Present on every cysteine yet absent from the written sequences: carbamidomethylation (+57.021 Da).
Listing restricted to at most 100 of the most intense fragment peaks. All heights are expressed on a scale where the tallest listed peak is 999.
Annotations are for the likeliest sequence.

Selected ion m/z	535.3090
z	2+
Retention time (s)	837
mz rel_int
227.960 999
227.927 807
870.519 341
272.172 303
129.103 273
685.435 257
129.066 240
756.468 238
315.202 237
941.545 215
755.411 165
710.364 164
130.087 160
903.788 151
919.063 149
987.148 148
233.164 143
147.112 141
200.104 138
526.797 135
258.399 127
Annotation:
* 870.52 = y8
* 129.10 = y1-H2O
* 685.44 = y6
* 129.07 = b2
* 756.47 = y7
* 315.20 = y3
* 941.55 = y9
* 755.41 = b8
* 130.09 = y1-NH3
* 147.11 = y1
* 200.10 = b3
* 526.80 = precursor-NH3^2
Putative peptide: GAANATRIPAK (0.99)
Mass error: -0.5 ppm
Matched intensity: 46%
Backbone bonds with an ion: 6 of 10
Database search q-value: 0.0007
Neutral mass: 1068.603 Da
Order not fixed by the main ion series: G1-A2, T6-I8, P9-A10

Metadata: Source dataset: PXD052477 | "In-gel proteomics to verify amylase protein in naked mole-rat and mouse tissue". The study's record names Mus musculus and Heterocephalus glaber. Sample details: extract: in-gel tryptic digest. The enzyme used for digestion was trypsin. Spectra from Orbitrap Exploris 480, fragmentation method HCD.